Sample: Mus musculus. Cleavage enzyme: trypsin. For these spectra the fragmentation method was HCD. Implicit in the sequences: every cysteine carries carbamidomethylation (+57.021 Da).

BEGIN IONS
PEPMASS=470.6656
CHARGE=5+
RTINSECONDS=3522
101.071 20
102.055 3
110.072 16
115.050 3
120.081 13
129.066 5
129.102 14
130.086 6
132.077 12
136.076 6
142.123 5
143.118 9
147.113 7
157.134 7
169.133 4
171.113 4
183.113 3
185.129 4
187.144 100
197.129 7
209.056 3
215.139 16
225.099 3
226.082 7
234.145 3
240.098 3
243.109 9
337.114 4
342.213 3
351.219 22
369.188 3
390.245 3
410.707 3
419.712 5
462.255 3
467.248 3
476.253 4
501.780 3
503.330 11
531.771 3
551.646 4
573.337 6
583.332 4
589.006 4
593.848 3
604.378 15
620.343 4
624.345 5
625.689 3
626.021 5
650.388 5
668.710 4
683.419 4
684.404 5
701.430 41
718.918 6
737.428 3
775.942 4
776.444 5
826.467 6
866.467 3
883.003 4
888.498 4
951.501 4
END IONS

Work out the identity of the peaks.
- 101.071: immonium Q
- 102.055: immonium E
- 110.072: immonium H
- 129.102: y1-18
- 130.086: y1-17
- 147.113: y1
- 187.144: a2
- 197.129: b2-18
- 215.139: b2
- 234.145: y2
- 243.109: internal-NQ
- 342.213: y6-18^2
- 351.219: y6^2
- 390.245: y3
- 503.330: y4
- 589.006: y15^3
- 593.848: y10^2
- 604.378: y5
- 650.388: y11^2
- 683.419: y6-18
- 684.404: y6-17
- 701.430: y6
- 718.918: y12^2
- 775.942: y13^2
- 776.444: y13^2 iso1
- 826.467: y14^2
- 883.003: y15^2

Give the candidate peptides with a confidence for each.
TLNQQLTNHIRESLPTLRSK, 99%

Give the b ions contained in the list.
b2.

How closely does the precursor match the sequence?
m/z calculated: 470.6658. Resulting error: -0.3 ppm.